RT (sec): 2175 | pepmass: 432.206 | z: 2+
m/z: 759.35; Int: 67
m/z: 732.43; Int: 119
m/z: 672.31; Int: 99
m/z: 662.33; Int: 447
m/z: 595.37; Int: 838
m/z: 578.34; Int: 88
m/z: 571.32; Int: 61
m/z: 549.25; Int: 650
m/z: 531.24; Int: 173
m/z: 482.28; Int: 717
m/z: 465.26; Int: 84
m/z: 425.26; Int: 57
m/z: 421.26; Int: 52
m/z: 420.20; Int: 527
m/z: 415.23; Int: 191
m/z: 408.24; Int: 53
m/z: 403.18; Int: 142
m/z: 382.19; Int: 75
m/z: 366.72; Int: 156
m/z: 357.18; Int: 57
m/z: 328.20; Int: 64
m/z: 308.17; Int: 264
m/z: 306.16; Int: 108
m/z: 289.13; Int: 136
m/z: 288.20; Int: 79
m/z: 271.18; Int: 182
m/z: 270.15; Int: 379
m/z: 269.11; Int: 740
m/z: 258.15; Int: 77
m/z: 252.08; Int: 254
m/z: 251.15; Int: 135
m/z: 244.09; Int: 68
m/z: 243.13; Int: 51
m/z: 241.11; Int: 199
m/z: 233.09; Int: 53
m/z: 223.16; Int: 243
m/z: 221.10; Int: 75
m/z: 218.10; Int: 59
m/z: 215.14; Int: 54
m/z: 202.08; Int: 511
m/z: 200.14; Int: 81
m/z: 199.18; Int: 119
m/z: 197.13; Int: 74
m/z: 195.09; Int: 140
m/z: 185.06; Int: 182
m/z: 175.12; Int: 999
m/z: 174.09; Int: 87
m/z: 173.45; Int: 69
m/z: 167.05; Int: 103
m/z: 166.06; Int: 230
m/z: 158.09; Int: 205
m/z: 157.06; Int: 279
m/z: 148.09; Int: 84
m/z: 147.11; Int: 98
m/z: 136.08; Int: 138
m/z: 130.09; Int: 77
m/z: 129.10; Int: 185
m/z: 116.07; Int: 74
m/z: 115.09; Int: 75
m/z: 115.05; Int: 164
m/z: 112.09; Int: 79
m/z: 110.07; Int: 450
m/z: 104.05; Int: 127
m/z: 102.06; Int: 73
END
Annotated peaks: 175.12 -> y1 +R, 306.16 -> y2 +M, 420.20 -> y3 +N, 549.25 -> y4 +E, 662.33 -> y5 +I, 202.08 -> b2 +SN, 158.09 -> y1-NH3, 289.13 -> y2-NH3, 403.18 -> y3-NH3, 531.24 -> y4-H2O, 759.35 -> y6-NH3, 185.06 -> b2-NH3, 174.09 -> a2, 357.18 -> NIE internal, 102.06 -> imm. E, 104.05 -> imm. M, 112.09 -> imm. R-NH3
Top candidate: SNIENMR
Posterior probability: 99%
Competing matches: nothing close
Calculated mass: 862.3967 Da; Matched intensity: 36%; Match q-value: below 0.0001; From protein: Leucine--tRNA ligase (leuS, Q8RIQ3); Position in protein: 103-109; Taxon: Fusobacterium nucleatum; Observed mass: 862.397 Da; Order not shown by the fragments: S1-N2
Likely interfering peptide: MHIGHLR, charge 2, m/z 432.24; its peaks: 269.11 -> b2, 288.20 -> y2, 382.19 -> b3, 425.26 -> y3, 482.28 -> y4, 595.37 -> y5, 732.43 -> y6

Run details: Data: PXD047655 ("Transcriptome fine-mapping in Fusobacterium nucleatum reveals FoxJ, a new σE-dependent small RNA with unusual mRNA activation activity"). Source species: Fusobacterium nucleatum subsp. nucleatum ATCC 23726. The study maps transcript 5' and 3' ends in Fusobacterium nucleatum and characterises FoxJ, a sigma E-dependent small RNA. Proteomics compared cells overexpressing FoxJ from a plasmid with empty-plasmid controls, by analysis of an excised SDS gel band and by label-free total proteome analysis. The sample: strain: ATCC 23726; material: cells; genome: NZ_CP028109.1. Proteins were cut into peptides with trypsin. Spectra were acquired by HCD fragmentation; the instrument was Orbitrap Fusion.